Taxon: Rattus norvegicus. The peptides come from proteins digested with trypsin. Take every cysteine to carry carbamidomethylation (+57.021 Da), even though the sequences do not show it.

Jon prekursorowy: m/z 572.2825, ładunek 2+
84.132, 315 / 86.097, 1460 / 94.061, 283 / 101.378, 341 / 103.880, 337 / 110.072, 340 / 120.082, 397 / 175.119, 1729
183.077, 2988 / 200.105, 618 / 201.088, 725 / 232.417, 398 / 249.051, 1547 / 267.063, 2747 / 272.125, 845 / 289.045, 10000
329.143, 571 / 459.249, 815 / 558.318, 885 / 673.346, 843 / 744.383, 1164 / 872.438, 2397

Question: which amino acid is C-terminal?
It is arginine (R).

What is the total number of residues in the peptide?
A total of 11 residues.

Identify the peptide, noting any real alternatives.
[Acetyl]-SAAGAADVFHR (99%)

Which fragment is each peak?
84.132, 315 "?" / 86.097, 1460 "?" / 94.061, 283 "?" / 101.378, 341 "?" / 103.880, 337 "?" / 110.072, 340 "Imm-H" / 120.082, 397 "Imm-F" / 175.119, 1729 "y1"
183.077, 2988 "b2-H2O" / 200.105, 618 "AAG internal" / 201.088, 725 "b2" / 232.417, 398 "?" / 249.051, 1547 "?" / 267.063, 2747 "?" / 272.125, 845 "b3" / 289.045, 10000 "?"
329.143, 571 "b4" / 459.249, 815 "y3" / 558.318, 885 "y4" / 673.346, 843 "y5" / 744.383, 1164 "y6" / 872.438, 2397 "y8"